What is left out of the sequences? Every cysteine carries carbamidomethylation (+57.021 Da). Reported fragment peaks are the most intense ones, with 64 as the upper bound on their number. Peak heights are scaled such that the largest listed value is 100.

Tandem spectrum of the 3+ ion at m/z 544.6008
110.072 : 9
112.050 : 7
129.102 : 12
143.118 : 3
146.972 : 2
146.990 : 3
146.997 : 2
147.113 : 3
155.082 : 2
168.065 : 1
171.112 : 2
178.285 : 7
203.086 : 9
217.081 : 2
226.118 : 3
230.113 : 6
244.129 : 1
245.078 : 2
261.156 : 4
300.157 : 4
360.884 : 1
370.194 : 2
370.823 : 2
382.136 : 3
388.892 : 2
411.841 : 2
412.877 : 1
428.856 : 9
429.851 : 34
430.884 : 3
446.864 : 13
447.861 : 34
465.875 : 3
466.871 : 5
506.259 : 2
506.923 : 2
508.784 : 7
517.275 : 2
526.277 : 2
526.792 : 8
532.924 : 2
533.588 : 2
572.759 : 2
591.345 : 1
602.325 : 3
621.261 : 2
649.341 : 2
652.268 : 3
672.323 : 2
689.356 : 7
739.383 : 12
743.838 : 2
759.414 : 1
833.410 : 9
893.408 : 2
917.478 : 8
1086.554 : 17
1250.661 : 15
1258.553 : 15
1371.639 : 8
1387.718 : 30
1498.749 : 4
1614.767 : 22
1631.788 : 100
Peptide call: DEHGVNLQHNNINK
Posterior probability: 99%
Modifications: none
Formula: C67H106N24O24
Monoisotopic mass: 1630.7812 Da
Precursor mass error: -0.4 ppm
Intensity explained: 48%
Cleavages seen: 10 of 13
Species: Exaiptasia diaphana
Measured neutral mass: 1630.781 Da
Fragment ions: parent 1631.79, y12 1387.72, b11 1258.55, y11 1250.66, y1-18 129.10, y6 739.38, imm(H) 110.07, b12 1371.64, y13-18 1498.75, y2 261.16, y1 147.11, y5 602.33, b6 652.27, b3 382.14, b8 893.41, a2 217.08, y13^3 506.26, b2 245.08, b10^2 572.76, y6^2 370.19, y2-17 244.13

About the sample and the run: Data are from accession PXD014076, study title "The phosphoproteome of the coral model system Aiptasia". Sample organism: Exaiptasia diaphana. Sample details: material: whole anemones; extract: TiO2 phosphopeptide enrichment after high pH fractionation. Protease: trypsin. Peaks come from MaxQuant's processed lists, in which most multiply charged fragments are given as 1+.